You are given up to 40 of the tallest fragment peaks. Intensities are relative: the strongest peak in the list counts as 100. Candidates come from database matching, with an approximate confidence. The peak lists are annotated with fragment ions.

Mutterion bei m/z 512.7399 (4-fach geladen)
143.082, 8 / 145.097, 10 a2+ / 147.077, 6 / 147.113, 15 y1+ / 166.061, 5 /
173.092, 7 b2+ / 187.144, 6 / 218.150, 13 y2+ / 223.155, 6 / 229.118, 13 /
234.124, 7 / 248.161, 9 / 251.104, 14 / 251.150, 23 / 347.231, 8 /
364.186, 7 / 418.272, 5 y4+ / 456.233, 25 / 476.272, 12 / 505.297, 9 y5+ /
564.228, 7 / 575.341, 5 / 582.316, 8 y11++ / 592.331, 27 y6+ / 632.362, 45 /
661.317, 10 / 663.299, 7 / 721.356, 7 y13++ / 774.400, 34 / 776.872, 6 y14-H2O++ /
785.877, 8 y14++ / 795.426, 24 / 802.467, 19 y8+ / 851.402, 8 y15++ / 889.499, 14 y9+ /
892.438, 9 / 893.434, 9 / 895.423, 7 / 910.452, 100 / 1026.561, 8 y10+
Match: ATSSMEYDHHSPLSSSIAK
Reliability: 99%
Molecular formula: C86H134N24O32S | Precursor mass error: -0.6 ppm | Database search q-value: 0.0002 | From protein: Elongation factor G (fusA, D8E063) | Residues: 673-691 | Protein's organism: Segatella baroniae
Apparently also in the isolation window: INYGVEVTK, 2+, precursor 511.78. Ions: y2+ at 248.161; y3+ at 347.231; y4+ at 476.272; y5+ at 575.341; y6+ at 632.362; y7+ at 795.426

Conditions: Organism(s): Segatella baroniae B14. Conditions of this sample: strain: B14; material: cells; medium: M2-B. Cleavage enzyme: trypsin. MS/MS on Q Exactive HF, fragmentation by HCD.